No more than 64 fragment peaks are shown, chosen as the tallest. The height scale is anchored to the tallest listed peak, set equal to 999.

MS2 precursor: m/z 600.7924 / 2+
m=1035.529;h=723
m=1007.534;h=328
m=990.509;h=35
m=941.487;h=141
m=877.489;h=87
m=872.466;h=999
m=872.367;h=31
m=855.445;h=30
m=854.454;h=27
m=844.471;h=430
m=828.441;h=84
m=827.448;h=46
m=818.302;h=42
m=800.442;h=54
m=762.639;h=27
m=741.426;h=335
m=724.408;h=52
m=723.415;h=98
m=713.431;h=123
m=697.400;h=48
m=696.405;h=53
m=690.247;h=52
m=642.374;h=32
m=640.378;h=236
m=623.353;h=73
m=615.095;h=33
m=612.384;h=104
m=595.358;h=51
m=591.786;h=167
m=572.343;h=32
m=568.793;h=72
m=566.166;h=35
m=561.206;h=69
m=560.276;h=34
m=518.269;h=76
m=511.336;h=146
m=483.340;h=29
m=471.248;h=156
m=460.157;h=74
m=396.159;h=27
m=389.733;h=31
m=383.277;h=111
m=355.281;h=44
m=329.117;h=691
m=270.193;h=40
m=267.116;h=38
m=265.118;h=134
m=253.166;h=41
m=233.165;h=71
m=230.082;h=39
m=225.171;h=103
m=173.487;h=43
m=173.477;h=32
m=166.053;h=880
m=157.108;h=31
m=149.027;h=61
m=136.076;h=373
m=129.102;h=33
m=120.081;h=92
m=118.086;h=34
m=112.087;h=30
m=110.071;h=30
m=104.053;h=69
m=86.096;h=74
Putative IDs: {"RLLQETMYM[+15.9949]": "near certain"}
Mods: oxidation on M9 | Calculated mass: 1199.5679 Da | Precursor error: +2.0 ppm | Intensity explained: 80% | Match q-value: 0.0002 | Protein: G2/mitotic-specific cyclin-B1 (CCNB1, P14635) | Location: 217-225
Peaks accounted for:
ion	m/z
Imm-L/I	86.10
Imm-M	104.05
Imm-R-NH3	112.09
Imm-Y	136.08
y1	166.05
b2-NH3	253.17
y2-CH4SO	265.12
b2	270.19
y2	329.12
a3	355.28
b3	383.28
y3-CH4SO	396.16
y3	460.16
a4	483.34
b4	511.34
b8^2+	518.27
y4	561.21
precursor-CH4SO^2+	568.79
precursor-H2O^2+	591.79
a5	612.38
b5-NH3	623.35
b5	640.38
y5	690.25
a6	713.43
b6-H2O	723.42
b6	741.43
y6	818.30
a7	844.47
b7-H2O	854.45
b7-NH3	855.45
b7	872.47
a8	1007.53
b8	1035.53

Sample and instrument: Sample origin: Homo sapiens. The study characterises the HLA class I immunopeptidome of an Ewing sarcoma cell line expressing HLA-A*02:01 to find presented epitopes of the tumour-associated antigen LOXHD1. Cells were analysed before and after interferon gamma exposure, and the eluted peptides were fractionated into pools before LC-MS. Sample conditions: run type: fraction series; strain: SK-N-MC expressing HLA-A*02:01; material: cells; health: Ewing sarcoma; treatment: interferon gamma; dose: 100 IU/mL; time: 24 h; extract: HLA class I peptides (bb7.2 immunoprecipitation); fraction: 2. Digestion: none; peptides measured without protease treatment. The spectra come from Orbitrap Fusion, and fragmentation was by HCD.